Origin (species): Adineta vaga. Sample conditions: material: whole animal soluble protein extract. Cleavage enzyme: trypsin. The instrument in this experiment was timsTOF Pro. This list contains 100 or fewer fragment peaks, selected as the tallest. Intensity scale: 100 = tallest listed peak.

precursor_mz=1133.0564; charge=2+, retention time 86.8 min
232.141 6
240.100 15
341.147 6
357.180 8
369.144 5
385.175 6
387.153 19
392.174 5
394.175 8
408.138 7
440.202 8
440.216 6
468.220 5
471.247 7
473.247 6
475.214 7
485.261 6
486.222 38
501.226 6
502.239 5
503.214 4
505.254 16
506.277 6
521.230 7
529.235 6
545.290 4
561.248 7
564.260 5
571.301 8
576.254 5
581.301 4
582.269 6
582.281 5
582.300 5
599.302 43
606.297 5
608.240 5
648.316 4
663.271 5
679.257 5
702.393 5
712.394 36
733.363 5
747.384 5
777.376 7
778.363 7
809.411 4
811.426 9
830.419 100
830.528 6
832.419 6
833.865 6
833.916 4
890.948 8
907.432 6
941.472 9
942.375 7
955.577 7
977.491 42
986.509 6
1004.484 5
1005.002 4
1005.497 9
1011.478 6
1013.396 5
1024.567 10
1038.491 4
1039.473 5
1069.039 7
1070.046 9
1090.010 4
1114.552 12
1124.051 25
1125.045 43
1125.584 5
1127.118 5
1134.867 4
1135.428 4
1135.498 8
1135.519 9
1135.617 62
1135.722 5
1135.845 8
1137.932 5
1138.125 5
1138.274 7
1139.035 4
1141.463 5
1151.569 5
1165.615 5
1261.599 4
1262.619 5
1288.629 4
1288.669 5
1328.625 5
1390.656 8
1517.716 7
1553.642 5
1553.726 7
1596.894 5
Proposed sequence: unidentified
Observed mass: 2264.098 Da